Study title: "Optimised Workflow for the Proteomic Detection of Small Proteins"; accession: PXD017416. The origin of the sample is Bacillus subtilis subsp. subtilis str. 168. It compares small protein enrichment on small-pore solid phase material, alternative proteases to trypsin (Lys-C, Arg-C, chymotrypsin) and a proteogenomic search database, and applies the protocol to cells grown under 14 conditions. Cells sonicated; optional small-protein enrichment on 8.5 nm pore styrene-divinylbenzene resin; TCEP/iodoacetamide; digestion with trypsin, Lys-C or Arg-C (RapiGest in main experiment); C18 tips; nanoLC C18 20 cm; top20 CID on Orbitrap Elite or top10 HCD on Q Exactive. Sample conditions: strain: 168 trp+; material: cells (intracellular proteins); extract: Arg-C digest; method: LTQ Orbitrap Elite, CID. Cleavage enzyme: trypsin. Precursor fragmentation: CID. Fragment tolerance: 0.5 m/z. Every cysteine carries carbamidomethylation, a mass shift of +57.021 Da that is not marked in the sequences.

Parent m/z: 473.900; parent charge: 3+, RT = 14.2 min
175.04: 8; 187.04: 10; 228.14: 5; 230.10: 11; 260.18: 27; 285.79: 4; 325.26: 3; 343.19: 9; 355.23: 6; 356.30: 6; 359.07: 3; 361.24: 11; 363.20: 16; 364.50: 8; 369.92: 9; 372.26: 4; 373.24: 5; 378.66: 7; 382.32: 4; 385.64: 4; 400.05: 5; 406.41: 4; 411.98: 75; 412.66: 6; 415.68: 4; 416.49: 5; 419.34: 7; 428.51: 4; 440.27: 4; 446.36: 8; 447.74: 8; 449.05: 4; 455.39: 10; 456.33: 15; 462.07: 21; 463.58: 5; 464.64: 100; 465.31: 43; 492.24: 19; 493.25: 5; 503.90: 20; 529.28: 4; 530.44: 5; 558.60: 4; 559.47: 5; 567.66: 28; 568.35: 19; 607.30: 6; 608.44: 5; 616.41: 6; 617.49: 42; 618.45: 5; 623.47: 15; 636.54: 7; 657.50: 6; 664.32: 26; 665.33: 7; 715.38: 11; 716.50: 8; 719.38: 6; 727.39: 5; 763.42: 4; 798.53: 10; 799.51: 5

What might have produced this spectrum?
GEVKDKVGDMADR (confidence 99%)

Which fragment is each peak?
[(175.04, "y(1)"), (361.24, "y(3)"), (492.24, "y(4)"), (607.30, "y(5)"), (664.32, "y(6)"), (763.42, "y(7)"), (382.32, "y(7)++"), (446.36, "y(8)++"), (503.90, "y(9)++"), (567.66, "y(10)++"), (617.49, "y(11)++"), (411.98, "y(11)+++"), (187.04, "b(2)"), (529.28, "b(5)"), (657.50, "b(6)"), (464.64, "b(9)++"), (530.44, "b(10)++"), (623.47, "b(12)++"), (343.19, "y(3)-H2O"), (369.92, "b(7)-H2O++"), (493.25, "y(4) iso1"), (665.33, "y(6) iso1")]

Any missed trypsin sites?
The count is 2, after K4 and K6.

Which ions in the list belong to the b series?
b2, b5, b6, b9, b10 and b12.